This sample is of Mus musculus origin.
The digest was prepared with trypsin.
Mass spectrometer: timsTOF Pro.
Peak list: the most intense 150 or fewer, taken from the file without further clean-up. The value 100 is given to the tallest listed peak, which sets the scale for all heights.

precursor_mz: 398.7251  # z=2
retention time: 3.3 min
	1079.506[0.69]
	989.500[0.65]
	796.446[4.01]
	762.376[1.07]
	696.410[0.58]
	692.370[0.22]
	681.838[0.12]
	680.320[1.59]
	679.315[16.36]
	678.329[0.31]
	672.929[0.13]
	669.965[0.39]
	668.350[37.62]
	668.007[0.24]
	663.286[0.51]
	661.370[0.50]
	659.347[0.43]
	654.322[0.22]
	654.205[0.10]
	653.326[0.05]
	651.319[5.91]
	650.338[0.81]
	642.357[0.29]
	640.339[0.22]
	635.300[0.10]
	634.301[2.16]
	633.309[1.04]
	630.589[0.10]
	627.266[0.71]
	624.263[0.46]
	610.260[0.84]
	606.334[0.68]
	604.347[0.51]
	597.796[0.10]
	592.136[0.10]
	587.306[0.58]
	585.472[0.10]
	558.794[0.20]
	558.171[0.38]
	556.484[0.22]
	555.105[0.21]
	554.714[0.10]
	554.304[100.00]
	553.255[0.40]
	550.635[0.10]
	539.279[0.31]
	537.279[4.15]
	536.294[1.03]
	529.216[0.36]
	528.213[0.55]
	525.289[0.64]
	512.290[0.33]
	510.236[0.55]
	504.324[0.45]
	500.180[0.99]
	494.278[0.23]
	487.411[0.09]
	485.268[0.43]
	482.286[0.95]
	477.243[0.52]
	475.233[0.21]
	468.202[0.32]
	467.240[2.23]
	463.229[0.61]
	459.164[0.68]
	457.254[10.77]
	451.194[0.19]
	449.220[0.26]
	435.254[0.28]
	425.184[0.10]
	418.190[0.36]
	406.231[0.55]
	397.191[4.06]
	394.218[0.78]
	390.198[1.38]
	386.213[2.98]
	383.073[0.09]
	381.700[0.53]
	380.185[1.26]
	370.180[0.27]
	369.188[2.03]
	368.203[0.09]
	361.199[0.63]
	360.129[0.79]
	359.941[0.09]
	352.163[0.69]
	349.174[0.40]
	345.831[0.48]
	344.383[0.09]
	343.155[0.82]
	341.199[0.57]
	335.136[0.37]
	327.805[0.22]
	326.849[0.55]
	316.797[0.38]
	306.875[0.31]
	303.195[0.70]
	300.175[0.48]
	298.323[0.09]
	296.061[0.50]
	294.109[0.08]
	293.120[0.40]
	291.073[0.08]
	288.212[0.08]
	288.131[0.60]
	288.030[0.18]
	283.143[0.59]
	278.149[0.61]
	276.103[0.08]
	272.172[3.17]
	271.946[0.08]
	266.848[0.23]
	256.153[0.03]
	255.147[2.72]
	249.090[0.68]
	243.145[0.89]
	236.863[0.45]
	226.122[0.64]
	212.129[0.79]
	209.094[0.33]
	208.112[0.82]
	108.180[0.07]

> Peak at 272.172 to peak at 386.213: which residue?
Gap: 114.041 | Match: asparagine (N) | Residue mass: 114.043

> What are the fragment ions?
272.172 is y2 +PR | 386.213 is y3 +N | 457.254 is y4 +A | 554.304 is y5 +P | 668.350 is y6 +N | 243.145 is b2 +KN | 255.147 is y2-NH3 | 368.203 is y3-H2O | 369.188 is y3-NH3 | 537.279 is y5-NH3 | 651.319 is y6-NH3 | 226.122 is b2-NH3 | 796.446 is parent | 283.143 is internal NPA | 256.153 is y2-NH3 isotope

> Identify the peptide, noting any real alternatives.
{"KNPANPR": "almost certain, 99%"}

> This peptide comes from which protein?
Solute carrier family 12 member 5 (Slc12a5, Q91V14), residues 967 to 973.

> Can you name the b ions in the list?
b2.

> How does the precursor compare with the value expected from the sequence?
theoretical_mz=398.7248; error=+0.6 ppm.

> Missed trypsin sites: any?
No cut occurred after K1, so the count is 1.